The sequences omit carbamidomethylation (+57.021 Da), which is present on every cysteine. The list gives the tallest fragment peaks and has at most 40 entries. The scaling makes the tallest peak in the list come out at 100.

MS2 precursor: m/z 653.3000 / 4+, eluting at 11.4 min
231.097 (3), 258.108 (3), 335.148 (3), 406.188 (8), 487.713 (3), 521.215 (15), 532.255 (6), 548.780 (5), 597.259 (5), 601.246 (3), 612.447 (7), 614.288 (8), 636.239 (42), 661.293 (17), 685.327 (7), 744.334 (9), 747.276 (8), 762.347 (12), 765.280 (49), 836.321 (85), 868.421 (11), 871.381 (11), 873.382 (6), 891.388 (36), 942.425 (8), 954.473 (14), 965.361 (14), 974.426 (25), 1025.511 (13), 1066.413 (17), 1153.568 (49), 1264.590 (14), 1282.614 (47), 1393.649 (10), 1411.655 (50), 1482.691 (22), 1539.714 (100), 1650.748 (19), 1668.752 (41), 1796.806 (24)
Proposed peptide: GGNKEGAAEGAEGAEEGAAGEDGARPPR 90%
Molecular formula: C103H164N36O44
Monoisotopic mass: 2609.1702 Da
Error: +0.3 ppm
Bonds covered: 13 of 27
Source protein: C2H2-type domain-containing protein (CHLRE_03g152150v5, A8J2L0)
Measured neutral mass: 2609.171 Da
Residues the ladder does not order: G1-A7, G20-R28
Fragment matches: EGA internal (258.108) | y11++ (548.780) | b7-NH3 (597.259) | b7 (614.288) | b8 (685.327) | b10 (871.381) | b11 (942.425) | y9 (954.473) | y10 (1025.511) | y12 (1153.568) | y13-H2O (1264.590) | y13 (1282.614) | y14-H2O (1393.649) | y14 (1411.655) | y15 (1482.691) | y16 (1539.714) | y17-H2O (1650.748) | y17 (1668.752) | y19 (1796.806)

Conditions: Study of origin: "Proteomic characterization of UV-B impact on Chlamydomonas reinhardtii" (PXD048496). Species sampled: Chlamydomonas reinhardtii. The protease used was trypsin. Instrument of acquisition: Q Exactive HF.